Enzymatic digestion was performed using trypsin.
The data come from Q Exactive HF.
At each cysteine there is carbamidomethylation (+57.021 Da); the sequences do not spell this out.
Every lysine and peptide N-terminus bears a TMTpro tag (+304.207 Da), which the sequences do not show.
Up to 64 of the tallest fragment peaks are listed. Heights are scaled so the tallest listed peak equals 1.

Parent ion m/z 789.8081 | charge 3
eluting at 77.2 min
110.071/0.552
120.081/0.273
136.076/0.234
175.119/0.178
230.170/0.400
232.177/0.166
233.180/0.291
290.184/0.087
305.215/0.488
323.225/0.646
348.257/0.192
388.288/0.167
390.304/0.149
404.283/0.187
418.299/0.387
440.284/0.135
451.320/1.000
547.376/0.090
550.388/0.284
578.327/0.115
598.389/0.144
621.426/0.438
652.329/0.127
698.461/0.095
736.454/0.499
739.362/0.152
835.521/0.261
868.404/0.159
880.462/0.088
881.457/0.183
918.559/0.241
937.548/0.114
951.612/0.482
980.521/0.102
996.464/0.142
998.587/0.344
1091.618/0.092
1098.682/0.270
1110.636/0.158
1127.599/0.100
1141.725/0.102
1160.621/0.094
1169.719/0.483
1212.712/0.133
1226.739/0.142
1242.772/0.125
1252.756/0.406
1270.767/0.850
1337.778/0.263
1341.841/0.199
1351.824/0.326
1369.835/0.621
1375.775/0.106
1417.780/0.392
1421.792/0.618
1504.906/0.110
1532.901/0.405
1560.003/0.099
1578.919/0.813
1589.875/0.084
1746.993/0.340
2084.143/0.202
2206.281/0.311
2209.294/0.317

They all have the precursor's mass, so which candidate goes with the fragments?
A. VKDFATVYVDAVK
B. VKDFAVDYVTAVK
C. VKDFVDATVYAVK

A (VKDFATVYVDAVK).

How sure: very strong
Assigned peaks: imm F at 120.08, imm Y at 136.08, whole tag at 305.22, b1+ at 404.28, y1+ at 451.32, y2+ at 550.39, y3+ at 621.43, y4+ at 736.45, y5+ at 835.52, b3+ at 951.61, y6+ at 998.59, b4+ at 1098.68, a5+ at 1141.73, b5+ at 1169.72, a6+ at 1242.77, b6-H2O+ at 1252.76, b6+ at 1270.77, a7+ at 1341.84, b7-H2O+ at 1351.82, b7+ at 1369.84, a8+ at 1504.91, b8+ at 1532.90, b10+ at 1746.99